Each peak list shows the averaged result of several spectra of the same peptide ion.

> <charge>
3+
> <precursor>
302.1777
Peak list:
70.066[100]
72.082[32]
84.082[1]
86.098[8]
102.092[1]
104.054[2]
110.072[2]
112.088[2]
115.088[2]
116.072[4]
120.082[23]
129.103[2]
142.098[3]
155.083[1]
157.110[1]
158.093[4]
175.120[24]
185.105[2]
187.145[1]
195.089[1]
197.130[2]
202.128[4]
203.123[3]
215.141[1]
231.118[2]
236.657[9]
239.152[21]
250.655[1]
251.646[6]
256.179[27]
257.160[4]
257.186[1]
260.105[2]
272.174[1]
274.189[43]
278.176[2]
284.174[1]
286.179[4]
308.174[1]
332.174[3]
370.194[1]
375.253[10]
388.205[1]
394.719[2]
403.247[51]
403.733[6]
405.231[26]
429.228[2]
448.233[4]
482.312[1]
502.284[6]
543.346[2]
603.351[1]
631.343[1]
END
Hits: {"VRFPMVR": "98%"}
Mods: none
Matched intensity: 85%
Protein: Biotin sulfoxide reductase (bisC, P20099)
Protein positions: 57-63
Protein's organism: Escherichia coli
Peaks accounted for: 70.066 immonium P, 72.082 immonium V, 104.054 immonium M, 112.088 immonium R-NH3, 120.082 b2-NH3++, 157.110 y1-H2O+, 158.093 y1-NH3+, 175.120 y1+, 202.128 b3++, 203.123 int MV-CO, 231.118 int MV, 239.152 b2-NH3+, 250.655 b4++, 251.646 y4++, 256.179 b2+, 257.160 y2-NH3+, 257.186 b2+ M+1, 274.189 y2+, 375.253 a3+, 388.205 y3-NH3+, 394.719 y6-NH3++, 403.247 b3+, 405.231 y3+, 502.284 y4+, 603.351 a5+, 631.343 b5+

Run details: This one is from Escherichia coli. Fragmentation mode: HCD.